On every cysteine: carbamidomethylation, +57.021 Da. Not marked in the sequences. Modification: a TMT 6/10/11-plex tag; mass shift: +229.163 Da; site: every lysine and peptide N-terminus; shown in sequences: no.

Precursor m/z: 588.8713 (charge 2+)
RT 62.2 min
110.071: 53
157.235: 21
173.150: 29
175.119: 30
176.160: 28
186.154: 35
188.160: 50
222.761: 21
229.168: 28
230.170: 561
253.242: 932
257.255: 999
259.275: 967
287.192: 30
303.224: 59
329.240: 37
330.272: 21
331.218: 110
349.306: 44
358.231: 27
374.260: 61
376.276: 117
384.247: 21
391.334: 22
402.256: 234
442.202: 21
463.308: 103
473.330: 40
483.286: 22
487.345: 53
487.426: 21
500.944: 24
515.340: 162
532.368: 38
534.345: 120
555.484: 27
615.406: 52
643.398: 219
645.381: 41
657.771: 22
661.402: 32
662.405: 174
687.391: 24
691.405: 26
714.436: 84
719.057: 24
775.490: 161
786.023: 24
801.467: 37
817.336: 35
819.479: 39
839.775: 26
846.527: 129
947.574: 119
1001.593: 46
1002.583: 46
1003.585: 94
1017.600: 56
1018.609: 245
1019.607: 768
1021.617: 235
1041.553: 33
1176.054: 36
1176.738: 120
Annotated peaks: 376.276 [y1] | 463.308 [y2] | 534.345 [y3] | 662.405 [y4] | 775.490 [y5] | 846.527 [y6] | 331.218 [b1] | 402.256 [b2] | 515.340 [b3] | 643.398 [b4] | 714.436 [b5] | 801.467 [b6] | 645.381 [y4-NH3] | 384.247 [b2-H2O] | 303.224 [a1] | 374.260 [a2] | 487.345 [a3] | 615.406 [a4] | 1176.738 [precursor] | 230.170 [cleaved tag]
Rank 1: TALQASK
Reliability: 99%
Chemical formula: C46[13C]8H95N11[15N]2O15
Error: +0.1 ppm
Backbone bonds with an ion: 6 of 6
Measured neutral mass: 1175.728 Da
Order taken from the database: none

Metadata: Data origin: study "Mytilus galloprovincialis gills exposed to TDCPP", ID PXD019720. The analysed material came from Mytilus galloprovincialis. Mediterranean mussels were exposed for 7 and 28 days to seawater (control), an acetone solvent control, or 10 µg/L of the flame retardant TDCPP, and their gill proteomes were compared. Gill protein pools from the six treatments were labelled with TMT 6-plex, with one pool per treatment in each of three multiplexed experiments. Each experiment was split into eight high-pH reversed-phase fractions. Experimental condition: run type: fraction series; material: gills; mixed conditions: control, solvent control (acetone) and TDCPP 10 µg/L at 7 and 28 days; extract: high pH reversed-phase peptide fraction; fraction: fraction 6. Protease used: trypsin. Measured on LTQ Orbitrap Elite.